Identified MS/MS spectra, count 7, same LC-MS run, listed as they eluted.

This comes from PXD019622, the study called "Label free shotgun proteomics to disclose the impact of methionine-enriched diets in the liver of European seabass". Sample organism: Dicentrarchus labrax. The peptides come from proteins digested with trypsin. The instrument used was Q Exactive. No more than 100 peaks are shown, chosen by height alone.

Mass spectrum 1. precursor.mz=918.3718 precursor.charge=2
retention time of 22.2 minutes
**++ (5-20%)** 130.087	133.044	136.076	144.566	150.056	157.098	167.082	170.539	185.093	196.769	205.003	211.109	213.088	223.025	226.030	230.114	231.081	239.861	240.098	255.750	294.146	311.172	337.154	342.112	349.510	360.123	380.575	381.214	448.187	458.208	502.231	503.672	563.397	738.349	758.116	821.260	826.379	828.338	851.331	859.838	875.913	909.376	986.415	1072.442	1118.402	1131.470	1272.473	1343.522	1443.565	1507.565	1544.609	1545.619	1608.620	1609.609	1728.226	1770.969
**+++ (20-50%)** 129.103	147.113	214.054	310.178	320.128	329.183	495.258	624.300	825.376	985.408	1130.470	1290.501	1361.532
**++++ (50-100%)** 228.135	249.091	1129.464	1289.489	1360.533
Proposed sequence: VQTM(ox)AC(cam)GSC(cam)SNENAYK (confidence 99%)
Bonds covered: 14 of 15
What each peak is: y1-H2O at 129.103 | y1-NH3 at 130.087 | imm(C(cam)) at 133.044 | imm(Y) at 136.076 | y1 at 147.113 | b2-NH3 at 211.109 | b2 at 228.135 | internal-QT at 230.114 | internal-TM(ox)-H2O at 231.081 | internal-TM(ox) at 249.091 | y2 at 310.178 | b3-H2O at 311.172 | internal-TM(ox)A at 320.128 | b3 at 329.183 | y3 at 381.214 | internal-QTM(ox)A at 448.187 | b4-H2O at 458.208 | y4 at 495.258 | y5 at 624.300 | y6 at 738.349 | y7 at 825.376 | y7 isotope at 826.379 | y15-H2O²⁺ at 859.838 | prec-H2O²⁺ at 909.376 | y8 at 985.408 | y8 isotope at 986.415 | y9 at 1072.442 | y10 at 1129.464 | y10 isotope at 1130.470 | y10 2nd isotope at 1131.470 | y11-NH3 at 1272.473 | y11 at 1289.489 | y11 isotope at 1290.501 | y12 at 1360.533 | y12 isotope at 1361.532 | y13-CH4SO at 1443.565 | y13 at 1507.565 | y14-CH4SO at 1544.609 | y14-CH4SO isotope at 1545.619 | y14 at 1608.620

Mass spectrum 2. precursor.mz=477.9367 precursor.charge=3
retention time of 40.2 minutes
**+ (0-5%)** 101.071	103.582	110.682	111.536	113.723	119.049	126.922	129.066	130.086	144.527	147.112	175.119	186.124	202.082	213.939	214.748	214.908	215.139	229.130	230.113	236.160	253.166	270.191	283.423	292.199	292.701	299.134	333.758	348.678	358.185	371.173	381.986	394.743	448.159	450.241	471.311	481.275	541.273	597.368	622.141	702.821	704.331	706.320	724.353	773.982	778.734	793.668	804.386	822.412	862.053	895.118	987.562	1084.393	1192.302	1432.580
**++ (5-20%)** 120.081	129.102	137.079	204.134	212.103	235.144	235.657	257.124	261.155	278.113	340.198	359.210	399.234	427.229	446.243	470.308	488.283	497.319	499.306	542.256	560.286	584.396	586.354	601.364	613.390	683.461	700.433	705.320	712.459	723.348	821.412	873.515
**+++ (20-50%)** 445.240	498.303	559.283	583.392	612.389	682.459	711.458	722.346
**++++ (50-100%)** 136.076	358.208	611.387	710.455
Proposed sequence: LREVLVYNSPGGK (confidence 99%)
Bonds covered: 11 of 12
What each peak is: y1-H2O at 129.102 | y1-NH3 at 130.086 | imm(Y) at 136.076 | imm(Y) isotope at 137.079 | y1 at 147.112 | y2-H2O at 186.124 | internal-NS at 202.082 | y2 at 204.134 | internal-PGG at 212.103 | b2-NH3 at 253.166 | y3 at 261.155 | b2 at 270.191 | internal-YN at 278.113 | internal-NSP at 299.134 | y4-H2O at 340.198 | y4 at 358.208 | y4 isotope at 359.210 | b3 at 399.234 | y5-H2O at 427.229 | y5 at 445.240 | y5 isotope at 446.243 | a4 at 470.308 | a4 isotope at 471.311 | b4-NH3 at 481.275 | b4 at 498.303 | b4 isotope at 499.306 | y6-H2O at 541.273 | y6-NH3 at 542.256 | y6 at 559.283 | y6 isotope at 560.286 | a5 at 583.392 | a5 isotope at 584.396 | b5 at 611.387 | b5 isotope at 612.389 | b5 2nd isotope at 613.390 | a6 at 682.459 | a6 isotope at 683.461 | y7-H2O at 704.331 | y7-NH3 at 705.320 | y7-NH3 isotope at 706.320 | b6 at 710.455 | b6 isotope at 711.458 | b6 2nd isotope at 712.459 | y7 at 722.346 | y7 isotope at 723.348 | y7 2nd isotope at 724.353 | y8-NH3 at 804.386 | y8 at 821.412 | y8 isotope at 822.412 | b7 at 873.515 | b8 at 987.562
Probable second peptide in the scan: AGQVIAEIR (2+, m/z 478.78): b2 at 129.066 | y1 at 175.119 | b3 at 257.124 | y4 at 488.283 | y5 at 601.364 | y6 at 700.433

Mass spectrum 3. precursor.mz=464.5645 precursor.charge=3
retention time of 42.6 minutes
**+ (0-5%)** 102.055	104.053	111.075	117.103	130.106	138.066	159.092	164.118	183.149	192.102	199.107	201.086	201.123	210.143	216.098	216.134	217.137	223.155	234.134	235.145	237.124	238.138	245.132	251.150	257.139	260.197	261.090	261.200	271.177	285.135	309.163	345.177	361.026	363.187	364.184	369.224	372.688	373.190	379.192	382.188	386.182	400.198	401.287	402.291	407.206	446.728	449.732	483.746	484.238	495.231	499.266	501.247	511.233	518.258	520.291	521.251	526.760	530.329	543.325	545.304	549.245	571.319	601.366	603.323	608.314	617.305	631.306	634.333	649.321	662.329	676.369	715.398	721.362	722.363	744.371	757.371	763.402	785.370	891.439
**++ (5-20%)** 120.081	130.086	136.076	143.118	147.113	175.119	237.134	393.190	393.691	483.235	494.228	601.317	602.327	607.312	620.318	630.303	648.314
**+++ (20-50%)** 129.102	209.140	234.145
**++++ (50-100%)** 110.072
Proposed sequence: HVYTFHIMESK (confidence 99%)
Bonds covered: 9 of 10
What each peak is: imm(E) at 102.055 | imm(M) at 104.053 | imm(H) at 110.072 | imm(H) isotope at 111.075 | imm(F) at 120.081 | y1-H2O at 129.102 | y1-NH3 at 130.086 | y1-H2O isotope at 130.106 | imm(Y) at 136.076 | y1 at 147.113 | a2 at 209.140 | a2 isotope at 210.143 | y2-H2O at 216.134 | internal-IM-CO at 217.137 | internal-HI-CO at 223.155 | y2 at 234.145 | b2 at 237.134 | b2 isotope at 238.138 | internal-IM at 245.132 | internal-HI at 251.150 | internal-FH-CO at 257.139 | internal-ME at 261.090 | internal-FH at 285.135 | y3-H2O at 345.177 | y3 at 363.187 | internal-VYT at 364.184 | y6²⁺ at 372.688 | y6²⁺ isotope at 373.190 | b3-H2O at 382.188 | internal-TFH at 386.182 | b6²⁺ at 393.190 | b6²⁺ isotope at 393.691 | b3 at 400.198 | b7²⁺ at 449.732 | b4-H2O at 483.235 | b4-H2O isotope at 484.238 | y4 at 494.228 | y4 isotope at 495.231 | internal-TFHI at 499.266 | b4 at 501.247 | internal-HIME at 511.233 | internal-YTFH at 549.245 | y5 at 607.312 | y5 isotope at 608.314 | a5 at 620.318 | b5-H2O at 630.303 | b5-H2O isotope at 631.306 | b5 at 648.314 | b5 isotope at 649.321 | y6 at 744.371 | b6 at 785.370 | y7 at 891.439

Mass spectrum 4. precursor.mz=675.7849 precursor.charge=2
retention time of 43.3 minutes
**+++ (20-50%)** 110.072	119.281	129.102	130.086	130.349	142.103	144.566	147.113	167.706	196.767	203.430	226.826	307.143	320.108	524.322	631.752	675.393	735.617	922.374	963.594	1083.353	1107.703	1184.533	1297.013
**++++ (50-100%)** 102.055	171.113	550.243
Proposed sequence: LGEEDEQGWC(cam)K (confidence 99%)
Bonds covered: 5 of 10
What each peak is: imm(E) at 102.055 | y1-H2O at 129.102 | y1-NH3 at 130.086 | y1 at 147.113 | b2 at 171.113 | y2 at 307.143 | y4 at 550.243 | y7 at 922.374

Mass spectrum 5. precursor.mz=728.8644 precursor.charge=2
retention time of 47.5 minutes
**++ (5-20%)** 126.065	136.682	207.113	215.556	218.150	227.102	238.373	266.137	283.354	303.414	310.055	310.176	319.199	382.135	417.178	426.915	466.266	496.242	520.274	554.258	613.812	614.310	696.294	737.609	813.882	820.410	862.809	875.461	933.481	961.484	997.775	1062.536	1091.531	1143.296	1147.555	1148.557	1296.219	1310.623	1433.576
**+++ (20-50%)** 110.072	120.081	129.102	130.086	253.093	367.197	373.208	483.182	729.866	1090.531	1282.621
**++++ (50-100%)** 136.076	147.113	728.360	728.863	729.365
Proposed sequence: C(cam)TGYRPILEGYK (confidence 90%)
Bonds covered: 4 of 11
What each peak is: y1-H2O at 129.102 | y1-NH3 at 130.086 | imm(Y) at 136.076 | y1 at 147.113 | y2 at 310.176 | y3 at 367.197 | y4 at 496.242 | prec²⁺ at 728.863 | prec²⁺ isotope at 729.365 | prec²⁺ 2nd isotope at 729.866 | b8 at 961.484 | a9 at 1062.536 | b9 at 1090.531 | b9 isotope at 1091.531 | b10 at 1147.555 | b10 isotope at 1148.557 | a11 at 1282.621 | b11 at 1310.623

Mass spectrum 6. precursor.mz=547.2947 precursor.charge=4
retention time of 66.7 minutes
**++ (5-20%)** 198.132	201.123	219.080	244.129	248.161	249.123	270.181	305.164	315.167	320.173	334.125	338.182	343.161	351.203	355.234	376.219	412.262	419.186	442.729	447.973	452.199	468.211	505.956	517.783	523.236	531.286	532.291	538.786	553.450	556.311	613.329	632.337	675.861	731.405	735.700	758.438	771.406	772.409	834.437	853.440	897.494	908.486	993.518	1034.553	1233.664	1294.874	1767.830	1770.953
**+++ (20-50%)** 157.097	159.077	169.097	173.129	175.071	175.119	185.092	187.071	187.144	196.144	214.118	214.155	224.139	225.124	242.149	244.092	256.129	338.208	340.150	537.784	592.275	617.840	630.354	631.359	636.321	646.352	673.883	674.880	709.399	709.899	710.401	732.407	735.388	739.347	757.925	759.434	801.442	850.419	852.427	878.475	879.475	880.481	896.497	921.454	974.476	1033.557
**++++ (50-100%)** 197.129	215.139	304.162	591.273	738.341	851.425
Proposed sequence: ELDAGVSPAISIHHLGNVGATK (confidence 99%)
Bonds covered: 11 of 21
What each peak is: a2 at 215.139 | b2-H2O at 225.124 | internal-DAG at 244.092 | internal-GVS at 244.129 | y2 at 248.161 | internal-SPA at 256.129 | y7-NH3²⁺ at 315.167 | internal-SIH-H2O at 320.173 | internal-SIH at 338.182 | b3-H2O at 340.150 | internal-DAGV at 343.161 | y4 at 376.219 | b5-H2O at 468.211 | y7 at 646.352 | y13²⁺ at 673.883 | y14²⁺ at 709.399 | y14²⁺ isotope at 709.899 | y14²⁺ 2nd isotope at 710.401 | y15²⁺ at 757.925 | y8 at 759.434 | y16²⁺ at 801.442 | y9-H2O at 878.475 | y9 at 896.497 | y9 isotope at 897.494 | y10 at 1033.557 | y10 isotope at 1034.553 | y12 at 1233.664
Probable second peptide in the scan: QLLFTADER (2+, m/z 546.79): y1 at 175.119 | b2 at 242.149 | y2 at 304.162 | b3 at 355.234 | y3 at 419.186 | y5 at 591.273 | y6 at 738.341 | y7 at 851.425

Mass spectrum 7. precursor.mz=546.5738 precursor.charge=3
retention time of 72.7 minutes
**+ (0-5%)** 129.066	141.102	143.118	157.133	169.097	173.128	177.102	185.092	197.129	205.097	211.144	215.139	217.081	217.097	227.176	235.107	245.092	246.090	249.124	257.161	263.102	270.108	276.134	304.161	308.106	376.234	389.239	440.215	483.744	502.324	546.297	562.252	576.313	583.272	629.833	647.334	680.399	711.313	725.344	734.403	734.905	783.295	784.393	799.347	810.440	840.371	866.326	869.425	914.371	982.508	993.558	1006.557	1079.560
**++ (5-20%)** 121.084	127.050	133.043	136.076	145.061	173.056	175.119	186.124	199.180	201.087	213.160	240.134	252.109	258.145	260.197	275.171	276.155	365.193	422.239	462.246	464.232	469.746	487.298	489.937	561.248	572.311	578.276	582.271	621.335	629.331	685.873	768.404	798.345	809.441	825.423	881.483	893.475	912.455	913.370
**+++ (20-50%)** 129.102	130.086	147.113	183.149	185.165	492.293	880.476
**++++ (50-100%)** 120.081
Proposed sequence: KGFMNFDSEC(cam)FQK (confidence 99%)
Bonds covered: 10 of 12
What each peak is: imm(F) at 120.081 | imm(F) isotope at 121.084 | y1-H2O at 129.102 | y1-NH3 at 130.086 | imm(C(cam)) at 133.043 | y1 at 147.113 | b2-NH3 at 169.097 | b2 at 186.124 | y2-H2O at 257.161 | y2-NH3 at 258.145 | y2 at 275.171 | y3 at 422.239 | b4 at 464.232 | b5-NH3 at 561.248 | b5-NH3 isotope at 562.252 | b5 at 578.276 | y4 at 582.271 | y4 isotope at 583.272 | y5 at 711.313 | b6 at 725.344 | y6 at 798.345 | y6 isotope at 799.347 | b7 at 840.371 | y7 at 913.370 | y7 isotope at 914.371
Probable second peptide in the scan: GDPIGGHINNYLLEK (3+, m/z 547.29): b2 at 173.056 | b3 at 270.108 | y2 at 276.155 | y3 at 389.239 | b5 at 440.215 | y4 at 502.324 | y7 at 893.475 | y8 at 1006.557